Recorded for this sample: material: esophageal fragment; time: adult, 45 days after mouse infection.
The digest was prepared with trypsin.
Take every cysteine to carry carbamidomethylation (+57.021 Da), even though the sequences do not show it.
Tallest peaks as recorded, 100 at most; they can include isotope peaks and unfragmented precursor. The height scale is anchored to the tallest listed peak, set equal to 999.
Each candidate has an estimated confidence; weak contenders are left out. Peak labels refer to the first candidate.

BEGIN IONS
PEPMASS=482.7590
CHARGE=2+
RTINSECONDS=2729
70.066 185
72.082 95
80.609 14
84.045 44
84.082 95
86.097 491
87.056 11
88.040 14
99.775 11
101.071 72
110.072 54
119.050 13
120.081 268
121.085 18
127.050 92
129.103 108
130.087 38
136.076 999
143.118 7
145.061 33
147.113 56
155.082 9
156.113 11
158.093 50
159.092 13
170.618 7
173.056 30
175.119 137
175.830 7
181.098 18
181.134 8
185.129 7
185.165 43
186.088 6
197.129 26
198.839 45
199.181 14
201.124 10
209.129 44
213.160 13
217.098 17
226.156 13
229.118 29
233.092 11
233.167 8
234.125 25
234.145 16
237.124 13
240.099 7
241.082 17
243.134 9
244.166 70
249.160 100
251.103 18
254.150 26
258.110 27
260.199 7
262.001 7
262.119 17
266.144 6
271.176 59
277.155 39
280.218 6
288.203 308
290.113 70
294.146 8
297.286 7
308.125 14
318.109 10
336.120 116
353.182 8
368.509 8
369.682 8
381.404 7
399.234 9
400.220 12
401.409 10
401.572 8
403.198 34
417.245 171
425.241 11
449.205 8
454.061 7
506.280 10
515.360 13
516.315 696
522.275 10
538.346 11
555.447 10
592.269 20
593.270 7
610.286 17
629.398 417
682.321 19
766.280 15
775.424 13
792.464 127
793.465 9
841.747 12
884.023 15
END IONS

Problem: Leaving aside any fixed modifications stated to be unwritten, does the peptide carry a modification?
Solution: Nope.

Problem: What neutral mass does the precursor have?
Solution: Neutral mass: 963.503 Da; formula: (m/z − 1.00728) × 2.

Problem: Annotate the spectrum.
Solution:
72.082	immonium V
84.045	immonium E-18
86.097	immonium L/I
88.040	immonium D
136.076	immonium Y
145.061	a2
158.093	y1-17
173.056	b2
175.119	y1
185.165	internal LV-28
201.124	internal VE-28
213.160	internal LV
229.118	internal VE
243.134	internal EI
249.160	internal YL-28
271.176	y2-17
277.155	internal YL
288.203	y2
308.125	a3
318.109	b3-18
336.120	b3
399.234	y3-18
400.220	y3-17
417.245	y3
449.205	b4
516.315	y4
629.398	y5
792.464	y6
793.465	y6 M+1

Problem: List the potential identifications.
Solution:
1) GDYLVEIR, secure

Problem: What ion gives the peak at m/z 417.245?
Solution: Peak m/z 417.245 -> y3: the last 3 residues (EIR), charge 1+.

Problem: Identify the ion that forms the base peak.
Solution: The signal at m/z 136.076 is annotated immonium Y: the immonium ion of tyrosine.